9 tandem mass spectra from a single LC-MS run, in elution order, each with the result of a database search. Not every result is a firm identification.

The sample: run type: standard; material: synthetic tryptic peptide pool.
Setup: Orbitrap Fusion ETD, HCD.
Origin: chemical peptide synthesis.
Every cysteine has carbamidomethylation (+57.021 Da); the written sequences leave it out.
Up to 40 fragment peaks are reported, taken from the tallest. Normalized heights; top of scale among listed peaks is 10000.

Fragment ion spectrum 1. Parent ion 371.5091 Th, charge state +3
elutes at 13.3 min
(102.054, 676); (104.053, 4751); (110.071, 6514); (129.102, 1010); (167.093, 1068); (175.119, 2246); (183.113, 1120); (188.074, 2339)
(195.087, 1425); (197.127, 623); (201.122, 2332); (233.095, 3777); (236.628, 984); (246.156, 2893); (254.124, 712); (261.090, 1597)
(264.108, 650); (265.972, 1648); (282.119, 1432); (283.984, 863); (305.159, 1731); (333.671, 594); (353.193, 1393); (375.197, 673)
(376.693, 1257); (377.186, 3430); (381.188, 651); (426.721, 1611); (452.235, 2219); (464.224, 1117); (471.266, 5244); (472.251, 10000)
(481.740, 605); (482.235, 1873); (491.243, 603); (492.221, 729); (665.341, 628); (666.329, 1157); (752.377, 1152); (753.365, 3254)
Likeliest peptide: MEVSGHPQ(deam)AR [99%]
Modifications: deamidation on Q8; Formula: C45H73N15O16S
Fragment matches:
(102.054, 676) immonium E; (104.053, 4751) immonium M; (110.071, 6514) immonium H; (129.102, 1010) unknown; (167.093, 1068) int(GH-CO); (175.119, 2246) y1; (183.113, 1120) unknown; (188.074, 2339) unknown
(195.087, 1425) int(GH); (197.127, 623) unknown; (201.122, 2332) unknown; (233.095, 3777) a2; (236.628, 984) y4^2; (246.156, 2893) y2; (254.124, 712) unknown; (261.090, 1597) b2
(264.108, 650) int(SGH-H2O); (265.972, 1648) unknown; (282.119, 1432) int(SGH); (283.984, 863) unknown; (305.159, 1731) y5^2; (333.671, 594) y6^2; (353.193, 1393) unknown; (375.197, 673) y3
(376.693, 1257) unknown; (377.186, 3430) y7^2; (381.188, 651) int(VSGH); (426.721, 1611) y8^2; (452.235, 2219) unknown; (464.224, 1117) unknown; (471.266, 5244) unknown; (472.251, 10000) y4
(481.740, 605) unknown; (482.235, 1873) y9-H2O^2; (491.243, 603) y9^2; (492.221, 729) unknown; (665.341, 628) unknown; (666.329, 1157) y6; (752.377, 1152) unknown; (753.365, 3254) y7

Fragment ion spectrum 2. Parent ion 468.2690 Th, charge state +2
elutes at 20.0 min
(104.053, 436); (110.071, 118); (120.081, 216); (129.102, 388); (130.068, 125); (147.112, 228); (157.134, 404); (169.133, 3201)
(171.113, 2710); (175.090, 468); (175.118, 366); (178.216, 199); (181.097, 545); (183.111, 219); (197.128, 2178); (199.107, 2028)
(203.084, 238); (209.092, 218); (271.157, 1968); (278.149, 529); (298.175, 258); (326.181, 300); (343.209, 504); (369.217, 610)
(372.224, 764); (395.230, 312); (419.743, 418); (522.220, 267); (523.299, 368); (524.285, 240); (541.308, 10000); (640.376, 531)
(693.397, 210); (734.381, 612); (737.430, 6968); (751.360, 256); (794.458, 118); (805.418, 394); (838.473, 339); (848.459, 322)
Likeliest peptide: PTPVPTPAR [99%]
Modifications: none; Formula: C42H70N12O12
Fragment matches:
(104.053, 436) unknown; (110.071, 118) unknown; (120.081, 216) unknown; (129.102, 388) unknown; (130.068, 125) unknown; (147.112, 228) unknown; (157.134, 404) unknown; (169.133, 3201) int(PV-CO)
(171.113, 2710) a2; (175.090, 468) unknown; (175.118, 366) y1; (178.216, 199) unknown; (181.097, 545) b2-H2O; (183.111, 219) unknown; (197.128, 2178) int(PV); (199.107, 2028) b2
(203.084, 238) unknown; (209.092, 218) unknown; (271.157, 1968) y5^2; (278.149, 529) b3-H2O; (298.175, 258) int(TPV); (326.181, 300) y3-NH3; (343.209, 504) y3; (369.217, 610) y7^2
(372.224, 764) unknown; (395.230, 312) b4; (419.743, 418) y8^2; (522.220, 267) unknown; (523.299, 368) y5-H2O; (524.285, 240) y5-NH3; (541.308, 10000) y5; (640.376, 531) y6
(693.397, 210) unknown; (734.381, 612) unknown; (737.430, 6968) y7; (751.360, 256) unknown; (794.458, 118) unknown; (805.418, 394) unknown; (838.473, 339) y8; (848.459, 322) unknown

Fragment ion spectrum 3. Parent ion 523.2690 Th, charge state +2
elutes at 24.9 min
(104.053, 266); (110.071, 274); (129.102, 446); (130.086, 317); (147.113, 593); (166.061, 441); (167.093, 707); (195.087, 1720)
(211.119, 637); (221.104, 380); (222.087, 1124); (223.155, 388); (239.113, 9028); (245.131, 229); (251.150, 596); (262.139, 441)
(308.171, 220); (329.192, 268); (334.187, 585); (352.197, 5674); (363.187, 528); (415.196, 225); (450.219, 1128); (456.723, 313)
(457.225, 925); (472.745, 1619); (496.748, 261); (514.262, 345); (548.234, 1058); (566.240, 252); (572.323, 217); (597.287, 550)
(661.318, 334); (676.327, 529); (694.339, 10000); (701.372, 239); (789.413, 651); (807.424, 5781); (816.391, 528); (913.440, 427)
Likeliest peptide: THLPFSTDK [99%]
Modifications: none; Formula: C47H72N12O15
Fragment matches:
(104.053, 266) unknown; (110.071, 274) immonium H; (129.102, 446) y1-H2O; (130.086, 317) y1-NH3; (147.113, 593) y1; (166.061, 441) unknown; (167.093, 707) unknown; (195.087, 1720) unknown
(211.119, 637) a2; (221.104, 380) b2-H2O; (222.087, 1124) unknown; (223.155, 388) int(HL-CO); (239.113, 9028) b2; (245.131, 229) int(PF); (251.150, 596) int(HL); (262.139, 441) y2
(308.171, 220) unknown; (329.192, 268) unknown; (334.187, 585) b3-H2O; (352.197, 5674) b3; (363.187, 528) y3; (415.196, 225) unknown; (450.219, 1128) y4; (456.723, 313) unknown
(457.225, 925) unknown; (472.745, 1619) y8^2; (496.748, 261) unknown; (514.262, 345) precursor-H2O^2; (548.234, 1058) int(PFSTD); (566.240, 252) unknown; (572.323, 217) unknown; (597.287, 550) y5
(661.318, 334) unknown; (676.327, 529) y6-H2O; (694.339, 10000) y6; (701.372, 239) unknown; (789.413, 651) y7-H2O; (807.424, 5781) y7; (816.391, 528) unknown; (913.440, 427) unknown

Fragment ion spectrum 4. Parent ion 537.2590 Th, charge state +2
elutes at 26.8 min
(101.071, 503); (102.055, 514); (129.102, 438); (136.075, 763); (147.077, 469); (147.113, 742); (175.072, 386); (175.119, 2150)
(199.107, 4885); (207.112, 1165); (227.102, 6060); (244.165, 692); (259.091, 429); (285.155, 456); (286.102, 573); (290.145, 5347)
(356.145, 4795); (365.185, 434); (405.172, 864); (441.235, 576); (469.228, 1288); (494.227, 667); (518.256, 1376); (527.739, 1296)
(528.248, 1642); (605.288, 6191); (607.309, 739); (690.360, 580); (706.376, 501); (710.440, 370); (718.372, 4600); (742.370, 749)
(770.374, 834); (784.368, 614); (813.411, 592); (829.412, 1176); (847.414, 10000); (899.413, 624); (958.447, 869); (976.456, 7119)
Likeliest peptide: PEELSLDDR [99%]
Modifications: none; Formula: C44H72N12O19
Fragment matches:
(101.071, 503) unknown; (102.055, 514) immonium E; (129.102, 438) unknown; (136.075, 763) unknown; (147.077, 469) unknown; (147.113, 742) unknown; (175.072, 386) unknown; (175.119, 2150) y1
(199.107, 4885) a2; (207.112, 1165) unknown; (227.102, 6060) b2; (244.165, 692) unknown; (259.091, 429) int(EE); (285.155, 456) unknown; (286.102, 573) unknown; (290.145, 5347) y2
(356.145, 4795) b3; (365.185, 434) unknown; (405.172, 864) y3; (441.235, 576) a4; (469.228, 1288) b4; (494.227, 667) unknown; (518.256, 1376) y4; (527.739, 1296) unknown
(528.248, 1642) precursor-H2O^2; (605.288, 6191) y5; (607.309, 739) unknown; (690.360, 580) unknown; (706.376, 501) unknown; (710.440, 370) unknown; (718.372, 4600) y6; (742.370, 749) unknown
(770.374, 834) unknown; (784.368, 614) b7; (813.411, 592) unknown; (829.412, 1176) unknown; (847.414, 10000) y7; (899.413, 624) unknown; (958.447, 869) y8-H2O; (976.456, 7119) y8

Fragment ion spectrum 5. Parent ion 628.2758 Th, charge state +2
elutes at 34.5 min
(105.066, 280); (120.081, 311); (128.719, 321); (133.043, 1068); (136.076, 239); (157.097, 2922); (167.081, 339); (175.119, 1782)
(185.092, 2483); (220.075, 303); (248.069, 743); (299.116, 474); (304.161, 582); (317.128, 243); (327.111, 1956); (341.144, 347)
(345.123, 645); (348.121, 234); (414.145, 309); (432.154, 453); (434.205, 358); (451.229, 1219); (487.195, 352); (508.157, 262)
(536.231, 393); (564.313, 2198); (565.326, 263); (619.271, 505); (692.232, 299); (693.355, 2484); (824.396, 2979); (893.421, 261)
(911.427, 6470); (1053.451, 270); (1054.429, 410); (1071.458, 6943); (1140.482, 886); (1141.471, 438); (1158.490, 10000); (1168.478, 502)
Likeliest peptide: PSCSMELFER [99%]
Modifications: only the fixed ones; Formula: C52H82N14O18S2
Fragment matches:
(105.066, 280) unknown; (120.081, 311) immonium F; (128.719, 321) unknown; (133.043, 1068) immonium C(cam); (136.076, 239) unknown; (157.097, 2922) a2; (167.081, 339) b2-H2O; (175.119, 1782) y1
(185.092, 2483) b2; (220.075, 303) int(SC-CO); (248.069, 743) int(SC); (299.116, 474) unknown; (304.161, 582) y2; (317.128, 243) a3; (327.111, 1956) b3-H2O; (341.144, 347) unknown
(345.123, 645) b3; (348.121, 234) int(SME); (414.145, 309) b4-H2O; (432.154, 453) b4; (434.205, 358) y3-NH3; (451.229, 1219) y3; (487.195, 352) unknown; (508.157, 262) int(CSME)
(536.231, 393) y8^2; (564.313, 2198) y4; (565.326, 263) y4 M+1; (619.271, 505) precursor-H2O^2; (692.232, 299) b6; (693.355, 2484) y5; (824.396, 2979) y6; (893.421, 261) y7-H2O
(911.427, 6470) y7; (1053.451, 270) y8-H2O; (1054.429, 410) y8-NH3; (1071.458, 6943) y8; (1140.482, 886) y9-H2O; (1141.471, 438) y9-NH3; (1158.490, 10000) y9; (1168.478, 502) unknown

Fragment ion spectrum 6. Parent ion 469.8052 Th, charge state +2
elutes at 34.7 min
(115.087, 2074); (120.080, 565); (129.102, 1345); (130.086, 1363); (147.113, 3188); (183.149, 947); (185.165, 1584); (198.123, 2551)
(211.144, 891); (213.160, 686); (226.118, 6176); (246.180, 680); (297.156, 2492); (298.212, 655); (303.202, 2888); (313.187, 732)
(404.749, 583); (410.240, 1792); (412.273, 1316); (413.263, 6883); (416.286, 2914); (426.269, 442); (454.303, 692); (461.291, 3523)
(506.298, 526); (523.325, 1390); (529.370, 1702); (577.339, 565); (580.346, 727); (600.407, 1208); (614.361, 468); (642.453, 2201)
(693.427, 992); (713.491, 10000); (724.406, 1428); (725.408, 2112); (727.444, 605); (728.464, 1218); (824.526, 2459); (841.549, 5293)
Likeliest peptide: PQALIIGVK [50%]; alternatively PQAIIIGVK [50%]
Fragment matches, taking the likeliest candidate:
(115.087, 2074) unknown; (120.080, 565) unknown; (129.102, 1345) y1-H2O; (130.086, 1363) y1-NH3; (147.113, 3188) y1; (183.149, 947) unknown; (185.165, 1584) unknown; (198.123, 2551) a2
(211.144, 891) unknown; (213.160, 686) unknown; (226.118, 6176) b2; (246.180, 680) y2; (297.156, 2492) b3; (298.212, 655) int(ALI); (303.202, 2888) y3; (313.187, 732) int(QAL)
(404.749, 583) unknown; (410.240, 1792) b4; (412.273, 1316) unknown; (413.263, 6883) unknown; (416.286, 2914) y4; (426.269, 442) int(QALI); (454.303, 692) unknown; (461.291, 3523) precursor-NH3^2
(506.298, 526) b5-NH3; (523.325, 1390) b5; (529.370, 1702) y5; (577.339, 565) unknown; (580.346, 727) unknown; (600.407, 1208) unknown; (614.361, 468) unknown; (642.453, 2201) y6
(693.427, 992) b7; (713.491, 10000) y7; (724.406, 1428) unknown; (725.408, 2112) unknown; (727.444, 605) unknown; (728.464, 1218) unknown; (824.526, 2459) y8-NH3; (841.549, 5293) y8

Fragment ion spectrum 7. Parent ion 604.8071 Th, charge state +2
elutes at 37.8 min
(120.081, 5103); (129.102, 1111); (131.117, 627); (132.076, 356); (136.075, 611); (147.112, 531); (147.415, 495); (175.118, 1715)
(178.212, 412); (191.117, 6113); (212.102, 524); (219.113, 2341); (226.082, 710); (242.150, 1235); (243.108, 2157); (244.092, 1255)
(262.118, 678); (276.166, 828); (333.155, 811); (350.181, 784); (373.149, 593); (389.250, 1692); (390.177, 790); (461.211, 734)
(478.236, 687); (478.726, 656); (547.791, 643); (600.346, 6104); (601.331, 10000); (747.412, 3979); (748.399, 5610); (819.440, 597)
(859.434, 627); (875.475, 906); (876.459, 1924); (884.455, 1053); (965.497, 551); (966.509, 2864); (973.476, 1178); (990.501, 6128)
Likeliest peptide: AFNQFPN(deam)LTR [95%]
Modifications: deamidation on N7; Formula: C55H81N15O16
Fragment matches:
(120.081, 5103) immonium F; (129.102, 1111) unknown; (131.117, 627) unknown; (132.076, 356) unknown; (136.075, 611) unknown; (147.112, 531) unknown; (147.415, 495) unknown; (175.118, 1715) y1
(178.212, 412) unknown; (191.117, 6113) a2; (212.102, 524) unknown; (219.113, 2341) b2; (226.082, 710) unknown; (242.150, 1235) unknown; (243.108, 2157) int(NQ); (244.092, 1255) unknown
(262.118, 678) int(FN); (276.166, 828) y2; (333.155, 811) b3; (350.181, 784) unknown; (373.149, 593) unknown; (389.250, 1692) y3; (390.177, 790) int(FNQ); (461.211, 734) b4
(478.236, 687) unknown; (478.726, 656) unknown; (547.791, 643) unknown; (600.346, 6104) unknown; (601.331, 10000) y5; (747.412, 3979) unknown; (748.399, 5610) y6; (819.440, 597) unknown
(859.434, 627) y7-NH3; (875.475, 906) unknown; (876.459, 1924) y7; (884.455, 1053) unknown; (965.497, 551) unknown; (966.509, 2864) unknown; (973.476, 1178) y8-NH3; (990.501, 6128) y8

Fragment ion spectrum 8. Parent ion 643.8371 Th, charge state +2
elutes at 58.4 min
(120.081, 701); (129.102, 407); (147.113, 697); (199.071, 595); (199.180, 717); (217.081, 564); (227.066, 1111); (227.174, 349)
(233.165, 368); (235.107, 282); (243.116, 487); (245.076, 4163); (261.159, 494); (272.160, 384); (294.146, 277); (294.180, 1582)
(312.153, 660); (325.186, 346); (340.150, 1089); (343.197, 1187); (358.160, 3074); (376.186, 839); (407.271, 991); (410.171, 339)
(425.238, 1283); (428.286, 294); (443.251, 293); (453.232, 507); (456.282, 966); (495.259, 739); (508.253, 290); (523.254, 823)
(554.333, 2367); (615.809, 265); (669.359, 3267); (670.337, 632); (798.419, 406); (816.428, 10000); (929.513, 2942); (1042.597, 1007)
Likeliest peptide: EDLIFN(deam)FLFK [99%]
Modifications: deamidation on N6; Formula: C64H91N11O17
Fragment matches:
(120.081, 701) immonium F; (129.102, 407) y1-H2O; (147.113, 697) y1; (199.071, 595) unknown; (199.180, 717) int(LI-CO); (217.081, 564) a2; (227.066, 1111) b2-H2O; (227.174, 349) int(LI)
(233.165, 368) int(IF-CO); (235.107, 282) unknown; (243.116, 487) unknown; (245.076, 4163) b2; (261.159, 494) int(IF); (272.160, 384) unknown; (294.146, 277) unknown; (294.180, 1582) y2
(312.153, 660) unknown; (325.186, 346) unknown; (340.150, 1089) b3-H2O; (343.197, 1187) unknown; (358.160, 3074) b3; (376.186, 839) int(IFN(deam)); (407.271, 991) unknown; (410.171, 339) int(FN(deam)F)
(425.238, 1283) unknown; (428.286, 294) unknown; (443.251, 293) unknown; (453.232, 507) b4-H2O; (456.282, 966) unknown; (495.259, 739) unknown; (508.253, 290) unknown; (523.254, 823) int(IFN(deam)F)
(554.333, 2367) y4; (615.809, 265) unknown; (669.359, 3267) y5; (670.337, 632) unknown; (798.419, 406) unknown; (816.428, 10000) y6; (929.513, 2942) y7; (1042.597, 1007) y8

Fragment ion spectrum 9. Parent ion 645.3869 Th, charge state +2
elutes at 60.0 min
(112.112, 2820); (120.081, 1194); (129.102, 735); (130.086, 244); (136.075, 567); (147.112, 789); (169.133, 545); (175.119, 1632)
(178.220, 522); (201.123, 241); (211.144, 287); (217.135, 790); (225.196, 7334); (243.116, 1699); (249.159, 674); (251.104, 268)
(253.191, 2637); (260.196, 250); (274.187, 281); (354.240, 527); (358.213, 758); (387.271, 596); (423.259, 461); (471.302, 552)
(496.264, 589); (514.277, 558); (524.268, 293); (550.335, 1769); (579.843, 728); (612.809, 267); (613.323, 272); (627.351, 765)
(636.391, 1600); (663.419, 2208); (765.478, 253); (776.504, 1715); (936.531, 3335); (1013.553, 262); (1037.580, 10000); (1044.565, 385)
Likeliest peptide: (+26)-LLTCLLYIVR [85%]
Modifications: an acetaldehyde adduct on the N-terminus
Fragment matches:
(112.112, 2820) a1; (120.081, 1194) unknown; (129.102, 735) unknown; (130.086, 244) unknown; (136.075, 567) immonium Y; (147.112, 789) unknown; (169.133, 545) unknown; (175.119, 1632) y1
(178.220, 522) unknown; (201.123, 241) unknown; (211.144, 287) unknown; (217.135, 790) unknown; (225.196, 7334) a2; (243.116, 1699) unknown; (249.159, 674) unknown; (251.104, 268) unknown
(253.191, 2637) b2; (260.196, 250) unknown; (274.187, 281) y2; (354.240, 527) b3; (358.213, 758) unknown; (387.271, 596) y3; (423.259, 461) unknown; (471.302, 552) unknown
(496.264, 589) b4-H2O; (514.277, 558) unknown; (524.268, 293) unknown; (550.335, 1769) y4; (579.843, 728) unknown; (612.809, 267) unknown; (613.323, 272) unknown; (627.351, 765) b5
(636.391, 1600) unknown; (663.419, 2208) y5; (765.478, 253) unknown; (776.504, 1715) y6; (936.531, 3335) y7; (1013.553, 262) unknown; (1037.580, 10000) y8; (1044.565, 385) unknown